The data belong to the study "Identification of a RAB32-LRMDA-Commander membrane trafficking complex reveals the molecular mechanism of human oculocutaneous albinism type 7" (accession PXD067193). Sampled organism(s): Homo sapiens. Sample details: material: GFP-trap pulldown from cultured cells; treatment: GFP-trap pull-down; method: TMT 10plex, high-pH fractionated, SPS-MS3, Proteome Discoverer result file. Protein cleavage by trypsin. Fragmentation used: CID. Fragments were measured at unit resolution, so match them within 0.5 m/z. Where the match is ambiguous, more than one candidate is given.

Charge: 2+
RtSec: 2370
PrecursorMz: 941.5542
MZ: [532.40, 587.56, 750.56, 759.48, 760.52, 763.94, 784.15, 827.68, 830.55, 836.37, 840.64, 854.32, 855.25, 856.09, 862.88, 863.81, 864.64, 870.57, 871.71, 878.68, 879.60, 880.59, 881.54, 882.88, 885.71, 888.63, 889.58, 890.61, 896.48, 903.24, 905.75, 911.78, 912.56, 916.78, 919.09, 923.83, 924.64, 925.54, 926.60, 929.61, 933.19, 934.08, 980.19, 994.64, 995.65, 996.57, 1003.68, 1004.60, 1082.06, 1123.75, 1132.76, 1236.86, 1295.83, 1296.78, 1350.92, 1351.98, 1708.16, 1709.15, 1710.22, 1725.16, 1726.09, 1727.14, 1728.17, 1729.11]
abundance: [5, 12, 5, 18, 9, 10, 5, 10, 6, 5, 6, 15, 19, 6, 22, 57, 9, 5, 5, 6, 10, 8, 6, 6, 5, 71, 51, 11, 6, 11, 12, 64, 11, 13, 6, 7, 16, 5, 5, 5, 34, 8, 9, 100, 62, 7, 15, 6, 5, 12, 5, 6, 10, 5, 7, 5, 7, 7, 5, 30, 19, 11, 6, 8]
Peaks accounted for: y2 = 532.40, y4 = 759.48, y5 = 888.63, y6 = 1003.68, y7 = 1132.76, y8 = 1295.83, b1 = 587.56, b2 = 750.56, b3 = 879.60, b4 = 994.64, b5 = 1123.75, b6 = 1236.86, b7 = 1350.92, b8 = 1708.16, y5-H2O = 870.57, y5-NH3 = 871.71, y4 13C = 760.52, y5 13C = 889.58, b4 13C = 995.65, y6 13C = 1004.60, y8 13C = 1296.78, b7 13C = 1351.98, b8 13C = 1709.15
Possible peptides:
1. (tmt)-K(tmt)YEDEINK(tmt)R (99%)
Modifications: a TMT 6/10/11-plex tag on the N-terminus, a TMT 6/10/11-plex tag on K1 and a TMT 6/10/11-plex tag on K8 | Molecular formula: C75[13C]12H143N18[15N]3O24 | Calculated mass: 1881.0928 Da | Intensity explained: 46% | Bonds covered: 8 of 8